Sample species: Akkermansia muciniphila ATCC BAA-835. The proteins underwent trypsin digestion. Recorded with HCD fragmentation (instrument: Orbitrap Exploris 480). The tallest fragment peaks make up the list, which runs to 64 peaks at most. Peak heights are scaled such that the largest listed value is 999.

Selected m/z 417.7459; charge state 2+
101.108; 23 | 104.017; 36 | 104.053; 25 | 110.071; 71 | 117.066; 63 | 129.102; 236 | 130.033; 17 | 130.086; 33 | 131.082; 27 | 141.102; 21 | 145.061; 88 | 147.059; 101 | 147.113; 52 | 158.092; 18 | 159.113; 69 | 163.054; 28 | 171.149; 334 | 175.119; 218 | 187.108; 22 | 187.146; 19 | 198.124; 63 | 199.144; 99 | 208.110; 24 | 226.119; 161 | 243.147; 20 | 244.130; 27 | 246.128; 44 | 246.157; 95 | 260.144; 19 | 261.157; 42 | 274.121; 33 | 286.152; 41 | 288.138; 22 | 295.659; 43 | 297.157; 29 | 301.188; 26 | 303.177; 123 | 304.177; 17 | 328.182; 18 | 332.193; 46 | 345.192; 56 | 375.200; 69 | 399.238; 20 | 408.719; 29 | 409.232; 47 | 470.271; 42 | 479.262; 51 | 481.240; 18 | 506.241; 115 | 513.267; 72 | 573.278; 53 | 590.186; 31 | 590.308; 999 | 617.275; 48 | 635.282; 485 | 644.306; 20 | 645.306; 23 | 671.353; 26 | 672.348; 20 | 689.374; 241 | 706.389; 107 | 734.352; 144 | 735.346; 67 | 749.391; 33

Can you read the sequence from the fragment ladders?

Precursor m/z = 417.7459, charge = 2+, neutral mass = 833.477 Da.

The y series is read from the C-terminus and starts from water plus a proton (19.018):
y1 147.113: +128.095 = K
y2 261.157: +114.044 = N
y3 332.193: +71.036 = A
y4 479.262: +147.069 = F
y6 706.389: +227.127 = a gap that fits A + R, or L/I + N, or Q + V (order open)
Last y ion to MH+: 128.10 = K

Result: K{227.127}FANK, incomplete where a mass is shown.

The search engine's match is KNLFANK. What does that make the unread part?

The gap of 227.127 is NL, calculated 227.127.
Its calculated mass is 833.476 Da, and the precursor gives 833.477.

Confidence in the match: 0.99
Ion assignments:
101.108	a1
129.102	y1-H2O
130.086	y1-NH3
147.113	y1
226.119	b2-NH3
243.147	b2
244.130	y2-NH3
261.157	y2
332.193	y3
409.232	p-NH3^2
479.262	y4
671.353	b6-NH3
706.389	y6